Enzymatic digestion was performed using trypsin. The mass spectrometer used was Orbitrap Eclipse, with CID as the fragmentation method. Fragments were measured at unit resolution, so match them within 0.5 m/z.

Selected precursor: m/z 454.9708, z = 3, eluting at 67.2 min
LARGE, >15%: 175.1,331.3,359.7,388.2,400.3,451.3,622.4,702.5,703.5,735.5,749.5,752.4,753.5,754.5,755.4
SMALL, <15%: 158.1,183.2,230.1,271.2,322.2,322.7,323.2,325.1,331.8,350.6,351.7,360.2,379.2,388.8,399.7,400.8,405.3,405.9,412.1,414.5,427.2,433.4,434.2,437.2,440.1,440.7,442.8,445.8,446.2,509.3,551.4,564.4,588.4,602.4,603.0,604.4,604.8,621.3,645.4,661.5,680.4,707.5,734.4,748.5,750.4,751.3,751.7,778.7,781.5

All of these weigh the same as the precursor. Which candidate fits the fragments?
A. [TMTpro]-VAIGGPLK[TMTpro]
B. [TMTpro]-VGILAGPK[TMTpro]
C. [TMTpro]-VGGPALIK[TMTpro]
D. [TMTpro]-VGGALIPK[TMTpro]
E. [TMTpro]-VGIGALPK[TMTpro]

Which one? A, [TMTpro]-VAIGGPLK[TMTpro]. Matched b and y ion counts: 9 for A, 1 for B, 3 for C, 5 for D and 4 for E.

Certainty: 0.99
Ions assigned: {"451.3": "y1", "564.4": "y2", "661.5": "y3", "331.3": "y3++", "359.7": "y4++", "388.2": "y5++", "588.4": "b3", "645.4": "b4", "702.5": "b5", "351.7": "b5++", "400.3": "b6++", "433.4": "y1-H2O", "703.5": "b5 13C"}